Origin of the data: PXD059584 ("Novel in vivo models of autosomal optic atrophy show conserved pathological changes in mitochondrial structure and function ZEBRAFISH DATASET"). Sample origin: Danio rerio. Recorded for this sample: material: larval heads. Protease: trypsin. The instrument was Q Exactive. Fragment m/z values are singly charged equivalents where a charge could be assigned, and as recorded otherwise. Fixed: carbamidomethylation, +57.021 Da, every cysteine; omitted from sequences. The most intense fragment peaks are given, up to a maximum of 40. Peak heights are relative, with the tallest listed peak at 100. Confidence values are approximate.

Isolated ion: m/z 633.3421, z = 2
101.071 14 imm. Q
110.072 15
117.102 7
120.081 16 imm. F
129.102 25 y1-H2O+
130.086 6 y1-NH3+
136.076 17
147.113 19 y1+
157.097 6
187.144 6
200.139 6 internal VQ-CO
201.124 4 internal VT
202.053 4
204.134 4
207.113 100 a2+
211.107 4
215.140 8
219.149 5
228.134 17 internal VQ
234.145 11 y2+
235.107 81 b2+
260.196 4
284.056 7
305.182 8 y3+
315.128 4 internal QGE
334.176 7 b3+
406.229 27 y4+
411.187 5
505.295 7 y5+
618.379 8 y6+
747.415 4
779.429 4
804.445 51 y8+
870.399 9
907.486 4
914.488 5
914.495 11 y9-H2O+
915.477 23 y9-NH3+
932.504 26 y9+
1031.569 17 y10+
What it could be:
1. SFVQGELVTASK (99%)
Mods: none | Chemical formula: C56H92N14O19 | Calculated monoisotopic mass: 1264.6663 Da | Bond coverage: 9 of 11 | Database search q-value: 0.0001 | Species: Danio rerio | Observed mass: 1264.670 Da | Order taken from the database: S1-F2, G5-E6